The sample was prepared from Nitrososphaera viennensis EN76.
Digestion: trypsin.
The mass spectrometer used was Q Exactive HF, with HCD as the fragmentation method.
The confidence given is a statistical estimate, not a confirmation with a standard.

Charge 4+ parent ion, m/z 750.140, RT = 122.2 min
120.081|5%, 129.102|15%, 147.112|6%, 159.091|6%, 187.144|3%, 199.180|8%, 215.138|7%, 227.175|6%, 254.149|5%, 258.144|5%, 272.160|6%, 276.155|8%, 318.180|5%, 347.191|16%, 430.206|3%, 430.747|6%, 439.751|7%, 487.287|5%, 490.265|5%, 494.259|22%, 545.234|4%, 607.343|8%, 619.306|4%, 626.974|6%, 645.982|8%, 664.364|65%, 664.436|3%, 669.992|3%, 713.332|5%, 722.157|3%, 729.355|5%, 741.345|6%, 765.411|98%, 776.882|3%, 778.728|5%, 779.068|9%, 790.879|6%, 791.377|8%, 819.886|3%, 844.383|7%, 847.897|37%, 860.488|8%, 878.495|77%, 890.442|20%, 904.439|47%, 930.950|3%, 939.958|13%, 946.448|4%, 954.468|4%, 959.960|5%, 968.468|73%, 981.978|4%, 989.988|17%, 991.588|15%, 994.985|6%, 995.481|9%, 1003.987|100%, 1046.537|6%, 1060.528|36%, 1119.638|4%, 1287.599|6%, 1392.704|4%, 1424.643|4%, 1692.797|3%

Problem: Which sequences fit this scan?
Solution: KWDDALDTWGVHGVGGLAGAILTGIFAEK
Certainty: very strong

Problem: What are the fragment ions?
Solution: F immonium = 120.081, y1-H2O = 129.102, y1 = 147.112, W immonium = 159.091, int. LT-CO = 187.144, int. IL-CO = 199.180, int. LT = 215.138, int. IL = 227.175, int. LTG-H2O = 254.149, y2-H2O = 258.144, int. LTG = 272.160, y2 = 276.155, int. GIF = 318.180, y3 = 347.191, b3 = 430.206, y8-H2O(2+) = 430.747, y8(2+) = 439.751, y9-H2O(2+) = 487.287, y4 = 494.259, b4 = 545.234, y5 = 607.343, b18(3+) = 626.974, b19(3+) = 645.982, y6 = 664.364, b6 = 729.355, b13(2+) = 741.345, y7 = 765.411, b23(3+) = 778.728, b23(3+) iso1 = 779.068, b14(2+) = 790.879, b14(2+) iso1 = 791.377, b7 = 844.383, b16(2+) = 847.897, y8-H2O = 860.488, y8 = 878.495, b17(2+) = 904.439, b18-H2O(2+) = 930.950, b18(2+) = 939.958, b19-NH3(2+) = 959.960, b19(2+) = 968.468, y9 = 991.588, b20-H2O(2+) = 994.985, b20-NH3(2+) = 995.481, b20(2+) = 1003.987, b21(2+) = 1060.528, y11 = 1119.638, b11 = 1287.599, b12 = 1424.643